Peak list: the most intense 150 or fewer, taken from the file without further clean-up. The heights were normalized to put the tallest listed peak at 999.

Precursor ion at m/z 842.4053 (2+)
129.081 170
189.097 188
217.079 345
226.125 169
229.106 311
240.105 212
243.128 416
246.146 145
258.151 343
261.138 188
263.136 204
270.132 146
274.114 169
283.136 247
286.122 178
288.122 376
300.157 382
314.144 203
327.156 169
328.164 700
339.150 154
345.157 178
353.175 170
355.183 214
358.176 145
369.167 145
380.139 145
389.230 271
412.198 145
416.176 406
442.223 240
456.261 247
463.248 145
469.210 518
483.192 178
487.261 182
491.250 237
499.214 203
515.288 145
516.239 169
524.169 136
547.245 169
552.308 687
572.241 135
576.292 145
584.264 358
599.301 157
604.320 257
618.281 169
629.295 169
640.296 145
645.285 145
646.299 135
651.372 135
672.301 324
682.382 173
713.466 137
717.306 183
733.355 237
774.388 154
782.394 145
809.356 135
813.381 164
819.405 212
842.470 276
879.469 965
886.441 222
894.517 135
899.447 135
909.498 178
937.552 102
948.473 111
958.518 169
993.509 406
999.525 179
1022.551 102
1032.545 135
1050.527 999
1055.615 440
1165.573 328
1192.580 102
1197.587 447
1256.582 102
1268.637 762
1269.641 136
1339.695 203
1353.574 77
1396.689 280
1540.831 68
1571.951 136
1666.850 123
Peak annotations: 552.308 = y4, 651.372 = y5, 879.469 = y7, 993.509 = y8, 1050.527 = y9, 1197.587 = y10, 599.301 = y10²⁺, 1268.637 = y11, 1339.695 = y12, 1396.689 = y13, 217.079 = b2, 288.122 = b3, 416.176 = b5, 469.210 = b6-H2O, 604.320 = int PMVYL, 733.355 = int PMVYLE, 1269.641 = y11 13C
Suggested sequence: SEAGAAFGNPMVYLEK
ID confidence: high, 99%
Other possibilities: none
Modifications: none; Molecular formula: C75H114N18O24S; Calculated monoisotopic mass: 1682.7974 Da; Intensity explained: 34%; Precursor neutral mass: 1682.796 Da

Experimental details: Sediment microbial proteins extracted, stacking SDS-PAGE gel, in-gel trypsin digestion, C18 StageTip desalting, nanoLC C18 (75 µm x 15 cm) on TripleTOF 5600, searched against site metagenomes. Experimental condition: organism: marine sediment microbial community; material: marine sediment proteome. Cleavage enzyme: trypsin. The instrument was TripleTOF 5600.